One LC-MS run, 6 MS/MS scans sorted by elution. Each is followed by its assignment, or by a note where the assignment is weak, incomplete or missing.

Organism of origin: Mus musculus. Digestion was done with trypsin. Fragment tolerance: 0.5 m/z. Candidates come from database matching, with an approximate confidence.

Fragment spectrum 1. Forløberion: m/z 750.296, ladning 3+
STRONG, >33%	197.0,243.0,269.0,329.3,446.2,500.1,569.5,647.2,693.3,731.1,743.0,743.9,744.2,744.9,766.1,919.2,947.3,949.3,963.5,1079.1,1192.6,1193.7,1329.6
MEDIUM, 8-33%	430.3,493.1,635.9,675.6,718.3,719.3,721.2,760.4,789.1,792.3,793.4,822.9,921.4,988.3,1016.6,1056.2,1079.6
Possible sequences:
1. GRSPSDC[Carbamidomethyl]C[Carbamidomethyl]HN[Deamidated]QC[Carbamidomethyl]AAGC[Carbamidomethyl]TGPR	leaning
2. GRSPSDC[Carbamidomethyl]C[Carbamidomethyl]HNQ[Deamidated]C[Carbamidomethyl]AAGC[Carbamidomethyl]TGPR	doubtful
The site of the modification is ambiguous.
Interpreted peaks for the leading candidate: 329.3 is y3, 430.3 is y4, 647.2 is y6, 718.3 is y7, 949.3 is y9, 1192.6 is y11, 1329.6 is y12, 760.4 is b7, 731.1 is b12++

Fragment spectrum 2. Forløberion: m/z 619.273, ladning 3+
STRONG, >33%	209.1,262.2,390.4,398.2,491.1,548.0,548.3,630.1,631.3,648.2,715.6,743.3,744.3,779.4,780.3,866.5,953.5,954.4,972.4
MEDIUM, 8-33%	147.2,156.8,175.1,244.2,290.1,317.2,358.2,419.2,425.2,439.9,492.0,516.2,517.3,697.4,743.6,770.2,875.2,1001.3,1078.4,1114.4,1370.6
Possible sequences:
1. DRFPNLC[Carbamidomethyl]SSC[Carbamidomethyl]AGTGAN[Deamidated]K	confident
Interpreted peaks: 147.2 is y1, 262.2 is y2, 491.1 is y5, 548.3 is y6, 779.4 is y8, 866.5 is y9, 953.5 is y10, 419.2 is b3, 516.2 is b4, 630.1 is b5, 743.3 is b6, 244.2 is a2 or y2-H2O, 390.4 is y4 or y8++, 954.4 is y10 iso1

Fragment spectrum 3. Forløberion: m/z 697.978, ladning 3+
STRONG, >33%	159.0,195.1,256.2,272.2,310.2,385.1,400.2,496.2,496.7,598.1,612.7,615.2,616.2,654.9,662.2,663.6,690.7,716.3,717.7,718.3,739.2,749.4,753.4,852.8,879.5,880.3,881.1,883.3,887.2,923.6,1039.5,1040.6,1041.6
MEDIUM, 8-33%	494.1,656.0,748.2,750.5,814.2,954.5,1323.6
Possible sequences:
1. NPDGDVNGPWC[Carbamidomethyl]YTTN[Deamidated]PRK	doubtful
2. NPDGDVN[Deamidated]GPWC[Carbamidomethyl]YTTNPRK	doubtful
The site of the modification is ambiguous.
Interpreted peaks for the leading candidate: 400.2 is y3, 616.2 is y5, 1323.6 is y10, 662.2 is y10++, 690.7 is y11++, 748.2 is y12++, 883.3 is y15++, 598.1 is b6, 159.0 is imm(W)

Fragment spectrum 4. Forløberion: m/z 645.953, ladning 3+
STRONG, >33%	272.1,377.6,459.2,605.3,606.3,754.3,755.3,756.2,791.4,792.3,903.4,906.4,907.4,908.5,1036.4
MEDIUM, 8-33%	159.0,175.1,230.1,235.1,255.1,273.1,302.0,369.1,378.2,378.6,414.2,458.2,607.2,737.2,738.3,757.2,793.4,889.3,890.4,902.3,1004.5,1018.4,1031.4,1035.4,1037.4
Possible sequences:
1. C[Carbamidomethyl]PRPQDFEN[Deamidated]GEFWPR	fairly confident
Interpreted peaks: 175.1 is y1, 272.1 is y2, 458.2 is y3, 605.3 is y4, 791.4 is y6, 906.4 is y7, 1035.4 is y8, 414.2 is b3, 754.3 is b6, 377.6 is b6++, 255.1 is y2-NH3, 1018.4 is y8-NH3, 737.2 is b6-NH3, 230.1 is a2, 159.0 is imm(W)

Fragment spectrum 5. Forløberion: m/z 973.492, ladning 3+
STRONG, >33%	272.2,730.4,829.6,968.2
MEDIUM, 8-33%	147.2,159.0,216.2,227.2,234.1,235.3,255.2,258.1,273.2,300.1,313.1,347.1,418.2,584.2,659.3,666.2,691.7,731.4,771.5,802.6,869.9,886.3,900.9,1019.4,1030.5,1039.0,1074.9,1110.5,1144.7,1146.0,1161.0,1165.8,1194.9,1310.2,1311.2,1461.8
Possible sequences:
1. WISKQQN[Deamidated]SHGGFSSTQDTVVALQALSK	leaning
2. WISKQQ[Deamidated]NSHGGFSSTQDTVVALQALSK	doubtful
The site of the modification is ambiguous.
Interpreted peaks for the leading candidate: 147.2 is y1, 234.1 is y2, 347.1 is y3, 418.2 is y4, 659.3 is y6, 730.4 is y7, 829.6 is y8, 1144.7 is y11, 1074.9 is y21++, 1310.2 is y25++, 300.1 is b2, 258.1 is b4++, 771.5 is b6, 886.3 is b7, 1110.5 is b9, 584.2 is b10++, 216.2 is y2-H2O, 272.2 is a2, 159.0 is imm(W), 731.4 is y7 iso1

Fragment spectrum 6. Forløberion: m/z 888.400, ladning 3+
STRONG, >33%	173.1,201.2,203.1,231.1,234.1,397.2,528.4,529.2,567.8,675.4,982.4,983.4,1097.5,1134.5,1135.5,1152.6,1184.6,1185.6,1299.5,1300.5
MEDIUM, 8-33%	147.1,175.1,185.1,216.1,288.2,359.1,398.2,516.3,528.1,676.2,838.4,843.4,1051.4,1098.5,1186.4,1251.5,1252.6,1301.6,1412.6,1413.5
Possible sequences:
1. TEQNYKN[Deamidated]TATVLDSDGSYFMYSK	tentative
2. TEQN[Deamidated]YKNTATVLDSDGSYFMYSK	tentative
The site of the modification is ambiguous.
Interpreted peaks for the leading candidate: 147.1 is y1, 234.1 is y2, 397.2 is y3, 528.4 is y4, 675.4 is y5, 838.4 is y6, 982.4 is y8, 1097.5 is y9, 1184.6 is y10, 1299.5 is y11, 1412.6 is y12, 231.1 is b2, 359.1 is b3, 1051.4 is b9, 1152.6 is b10, 1251.5 is b11, 216.1 is y2-H2O, 203.1 is a2, 398.2 is y3 iso1, 676.2 is y5 iso1, 1098.5 is y9 iso1, 1300.5 is y11 iso1, 1413.5 is y12 iso1